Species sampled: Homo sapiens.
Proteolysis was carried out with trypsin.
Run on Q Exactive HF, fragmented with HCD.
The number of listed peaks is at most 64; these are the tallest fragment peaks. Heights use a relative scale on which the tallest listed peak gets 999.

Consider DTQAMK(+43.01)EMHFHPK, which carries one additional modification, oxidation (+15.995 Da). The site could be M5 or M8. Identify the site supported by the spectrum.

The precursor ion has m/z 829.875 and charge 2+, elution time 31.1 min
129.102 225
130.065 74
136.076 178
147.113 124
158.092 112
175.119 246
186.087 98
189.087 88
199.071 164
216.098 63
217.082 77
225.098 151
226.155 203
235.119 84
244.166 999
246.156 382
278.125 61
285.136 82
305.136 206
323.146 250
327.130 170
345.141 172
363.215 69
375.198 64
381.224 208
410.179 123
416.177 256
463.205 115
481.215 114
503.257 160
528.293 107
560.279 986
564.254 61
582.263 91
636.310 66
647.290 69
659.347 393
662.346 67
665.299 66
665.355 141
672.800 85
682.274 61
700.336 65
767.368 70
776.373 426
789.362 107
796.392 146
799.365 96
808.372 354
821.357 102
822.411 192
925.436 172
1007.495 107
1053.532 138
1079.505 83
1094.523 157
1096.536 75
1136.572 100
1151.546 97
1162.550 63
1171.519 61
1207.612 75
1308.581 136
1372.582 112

Evidence: y(6) at 796.392, y(7) at 925.436 and y(8) at 1096.536. Fits M5. Does not fit M8. site: M5 | peptide: DTQAM(+15.99)K(+43.01)EMHFHPK.

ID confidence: good
What each peak is: 129.10 is y(1)-H2O | 147.11 is y(1) | 189.09 is a(2) | 199.07 is b(2)-H2O | 217.08 is b(2) | 226.16 is y(2)-H2O | 244.17 is y(2) | 327.13 is b(3)-H2O | 345.14 is b(3) | 363.22 is y(3)-H2O | 381.22 is y(3) | 416.18 is b(4) | 528.29 is y(4) | 665.36 is y(5) | 796.39 is y(6) | 821.36 is p-NH3^2 | 925.44 is y(7) | 1079.51 is y(8)-NH3 | 1096.54 is y(8)